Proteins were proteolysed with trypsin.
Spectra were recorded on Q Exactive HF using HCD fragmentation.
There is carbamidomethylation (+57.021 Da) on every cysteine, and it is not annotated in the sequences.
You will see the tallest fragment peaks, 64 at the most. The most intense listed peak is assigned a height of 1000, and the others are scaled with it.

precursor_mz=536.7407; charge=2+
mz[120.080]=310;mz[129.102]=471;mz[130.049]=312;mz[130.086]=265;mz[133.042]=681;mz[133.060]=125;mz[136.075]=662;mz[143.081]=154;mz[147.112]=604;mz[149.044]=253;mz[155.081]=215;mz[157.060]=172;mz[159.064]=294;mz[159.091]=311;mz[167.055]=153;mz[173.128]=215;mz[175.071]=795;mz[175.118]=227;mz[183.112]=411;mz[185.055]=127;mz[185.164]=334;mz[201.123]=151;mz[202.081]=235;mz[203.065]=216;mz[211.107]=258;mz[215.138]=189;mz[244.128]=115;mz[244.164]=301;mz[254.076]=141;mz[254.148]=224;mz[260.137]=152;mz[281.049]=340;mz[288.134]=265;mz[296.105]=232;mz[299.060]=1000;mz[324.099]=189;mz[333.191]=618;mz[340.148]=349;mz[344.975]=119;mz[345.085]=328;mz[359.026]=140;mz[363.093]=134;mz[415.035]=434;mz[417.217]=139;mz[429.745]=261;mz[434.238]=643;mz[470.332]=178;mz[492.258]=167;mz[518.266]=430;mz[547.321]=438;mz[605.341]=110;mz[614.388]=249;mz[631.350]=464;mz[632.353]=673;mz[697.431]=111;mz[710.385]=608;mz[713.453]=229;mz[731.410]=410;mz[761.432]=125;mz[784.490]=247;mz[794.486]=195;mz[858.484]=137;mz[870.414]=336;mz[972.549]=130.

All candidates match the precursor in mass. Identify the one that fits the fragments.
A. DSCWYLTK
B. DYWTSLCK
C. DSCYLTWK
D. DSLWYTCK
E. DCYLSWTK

C = DSCYLTWK. How many b and y ions does each candidate match? 5 for A, 1 for B, 8 for C, 3 for D and 2 for E.

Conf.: 99%
Assigned peaks:
175.071  a_2
133.042  Imm-C(cam)
136.075  Imm-Y
434.238  y_3
333.191  y_2
710.385  y_5
147.112  y_1
129.102  y_1-H2O
547.321  y_4
870.414  y_6
345.085  b_3-H2O
159.091  Imm-W
130.086  y_1-NH3
203.065  b_2
363.093  b_3
185.055  b_2-H2O